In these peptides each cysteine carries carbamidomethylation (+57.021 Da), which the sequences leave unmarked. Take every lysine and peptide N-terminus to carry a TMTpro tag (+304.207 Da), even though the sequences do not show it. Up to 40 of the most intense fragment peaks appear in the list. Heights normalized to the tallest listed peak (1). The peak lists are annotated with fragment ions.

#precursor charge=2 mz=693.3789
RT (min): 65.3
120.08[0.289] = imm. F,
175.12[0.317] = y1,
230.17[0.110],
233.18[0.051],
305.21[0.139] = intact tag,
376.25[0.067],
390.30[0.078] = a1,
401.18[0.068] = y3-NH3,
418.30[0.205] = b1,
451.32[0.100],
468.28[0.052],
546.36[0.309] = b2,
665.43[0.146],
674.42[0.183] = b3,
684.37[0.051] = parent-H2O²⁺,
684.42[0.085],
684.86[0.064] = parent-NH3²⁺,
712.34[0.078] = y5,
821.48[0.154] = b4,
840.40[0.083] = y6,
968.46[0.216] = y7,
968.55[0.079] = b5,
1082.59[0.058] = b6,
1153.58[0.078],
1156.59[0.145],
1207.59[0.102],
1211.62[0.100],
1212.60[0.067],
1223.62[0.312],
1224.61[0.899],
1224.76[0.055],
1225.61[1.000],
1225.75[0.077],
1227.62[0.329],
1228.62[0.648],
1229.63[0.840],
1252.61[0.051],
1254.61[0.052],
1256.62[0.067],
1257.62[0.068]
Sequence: LQQFFNER [secure]
Formula: C57[13C]7H97N15[15N]2O17 | Calculated mass: 1384.7424 Da | Matched intensity: 30% | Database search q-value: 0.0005 | Measured neutral mass: 1384.743 Da

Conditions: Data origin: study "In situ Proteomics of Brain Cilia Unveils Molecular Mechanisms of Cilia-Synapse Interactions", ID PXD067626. Sample from Mus musculus. Sample details: extract: streptavidin-enriched biotinylated proteins; fraction: fraction 10. The proteins were cleaved with trypsin. Method used for fragmentation: HCD.